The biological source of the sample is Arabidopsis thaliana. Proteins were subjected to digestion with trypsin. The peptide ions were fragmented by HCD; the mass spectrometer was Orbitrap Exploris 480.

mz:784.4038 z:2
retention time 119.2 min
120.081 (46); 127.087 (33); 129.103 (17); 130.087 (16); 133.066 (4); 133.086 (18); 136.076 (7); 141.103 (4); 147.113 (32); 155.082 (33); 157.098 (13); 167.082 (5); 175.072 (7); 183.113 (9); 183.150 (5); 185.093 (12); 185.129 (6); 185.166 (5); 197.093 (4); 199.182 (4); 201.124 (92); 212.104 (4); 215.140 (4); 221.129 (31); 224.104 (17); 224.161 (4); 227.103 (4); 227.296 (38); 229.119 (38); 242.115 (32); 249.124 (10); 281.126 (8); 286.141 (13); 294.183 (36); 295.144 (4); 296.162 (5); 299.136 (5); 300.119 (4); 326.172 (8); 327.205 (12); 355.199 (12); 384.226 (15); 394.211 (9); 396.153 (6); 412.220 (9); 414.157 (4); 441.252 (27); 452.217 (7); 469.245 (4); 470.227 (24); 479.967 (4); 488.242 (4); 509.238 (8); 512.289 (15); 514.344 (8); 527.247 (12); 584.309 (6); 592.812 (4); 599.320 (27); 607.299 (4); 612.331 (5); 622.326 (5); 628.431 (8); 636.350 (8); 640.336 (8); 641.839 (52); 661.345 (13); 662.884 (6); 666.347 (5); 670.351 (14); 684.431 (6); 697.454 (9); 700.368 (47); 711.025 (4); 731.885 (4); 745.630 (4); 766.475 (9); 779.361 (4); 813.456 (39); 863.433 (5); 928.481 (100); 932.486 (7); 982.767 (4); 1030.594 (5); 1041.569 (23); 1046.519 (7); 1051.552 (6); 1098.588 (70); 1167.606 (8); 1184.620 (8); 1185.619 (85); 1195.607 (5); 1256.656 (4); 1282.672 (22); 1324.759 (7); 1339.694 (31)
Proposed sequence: DLGPSGLDLTSAFFK (99%)
Elemental formula: C72H110N16O23 | Precursor error: +0.0 ppm | Bond coverage: 13 of 14 | Neutral mass: 1566.793 Da
Ions assigned: 120.081 F immonium | 127.087 internal-GP-CO | 129.103 y1-H2O | 130.087 y1-NH3 | 147.113 y1 | 155.082 internal-GP | 157.098 internal-PS-CO | 167.082 internal-PS-H2O | 185.093 internal-PS | 201.124 a2 | 215.140 internal-LT | 224.104 internal-GPS-H2O | 229.119 b2 | 242.115 internal-GPS | 286.141 b3 | 294.183 y2 | 295.144 internal-FF | 299.136 internal-GPSG | 355.199 internal-LGPS | 441.252 y3 | 452.217 b5-H2O | 470.227 b5 | 509.238 b6-H2O | 512.289 y4 | 527.247 b6 | 584.309 y11-H2O²⁺ | 599.320 y5 | 622.326 b7-H2O | 640.336 b7 | 641.839 y12²⁺ | 661.345 y13-H2O²⁺ | 670.351 y13²⁺ | 700.368 y6 | 813.456 y7 | 928.481 y8 | 1041.569 y9 | 1098.588 y10 | 1167.606 y11-H2O | 1185.619 y11 | 1282.672 y12 | 1339.694 y13